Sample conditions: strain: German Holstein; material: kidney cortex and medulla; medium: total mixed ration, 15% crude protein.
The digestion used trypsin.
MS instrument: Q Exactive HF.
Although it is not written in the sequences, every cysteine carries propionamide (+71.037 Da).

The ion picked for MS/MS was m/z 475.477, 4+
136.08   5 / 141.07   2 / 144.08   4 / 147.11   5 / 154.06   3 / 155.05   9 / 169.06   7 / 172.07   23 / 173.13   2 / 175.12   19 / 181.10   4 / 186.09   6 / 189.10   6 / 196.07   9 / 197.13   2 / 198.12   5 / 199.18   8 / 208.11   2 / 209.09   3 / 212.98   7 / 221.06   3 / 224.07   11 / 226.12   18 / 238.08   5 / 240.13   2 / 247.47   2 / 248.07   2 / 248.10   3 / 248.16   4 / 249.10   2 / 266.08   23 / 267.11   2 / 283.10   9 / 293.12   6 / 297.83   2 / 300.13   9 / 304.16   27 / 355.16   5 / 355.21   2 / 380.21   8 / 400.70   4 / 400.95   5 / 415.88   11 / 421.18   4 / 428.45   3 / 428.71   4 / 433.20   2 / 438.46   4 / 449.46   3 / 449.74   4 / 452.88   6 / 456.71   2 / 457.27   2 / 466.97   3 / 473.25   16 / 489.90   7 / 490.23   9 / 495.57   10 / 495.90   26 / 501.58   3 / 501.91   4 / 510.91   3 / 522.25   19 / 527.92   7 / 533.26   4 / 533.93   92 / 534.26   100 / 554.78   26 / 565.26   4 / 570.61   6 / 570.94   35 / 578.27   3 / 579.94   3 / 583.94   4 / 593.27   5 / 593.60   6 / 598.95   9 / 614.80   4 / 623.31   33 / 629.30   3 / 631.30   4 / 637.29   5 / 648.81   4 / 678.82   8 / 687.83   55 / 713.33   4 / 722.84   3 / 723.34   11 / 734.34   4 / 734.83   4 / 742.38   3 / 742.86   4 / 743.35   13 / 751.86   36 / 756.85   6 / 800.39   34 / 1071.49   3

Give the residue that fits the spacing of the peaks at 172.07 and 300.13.
Observed difference: 128.06. Matching residue: glutamine (Q). Residue mass: 128.06.

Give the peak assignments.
{"immonium Y": 136.08, "a2": 144.08, "b2-H2O": 154.06, "b2-NH3": 155.05, "b2": 172.07, "y1": 175.12, "internal GQ": 186.09, "internal QP-CO": 198.12, "internal QP": 226.12, "internal EH-H2O": 249.10, "internal EH": 267.11, "b3-NH3": 283.10, "b3": 300.13, "y2": 304.16, "internal PQE": 355.16, "y6²⁺": 380.21, "y12⁴⁺": 400.70, "y12⁴⁺+i": 400.95, "y9³⁺": 415.88, "y7²⁺": 473.25, "y4": 490.23, "y11³⁺": 501.58, "y11³⁺+i": 501.91, "y12³⁺": 533.93, "y12³⁺+i": 534.26, "y8²⁺": 554.78, "y9²⁺": 623.31, "y5-NH3": 629.30, "y10-H2O²⁺": 678.82, "y10²⁺": 687.83, "y6-NH3": 742.38, "y11-H2O²⁺": 742.86, "y11-NH3²⁺": 743.35, "y11²⁺": 751.86, "y12²⁺": 800.39}

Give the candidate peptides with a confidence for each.
NGQPQEHYWLRGEER (confident, 99%)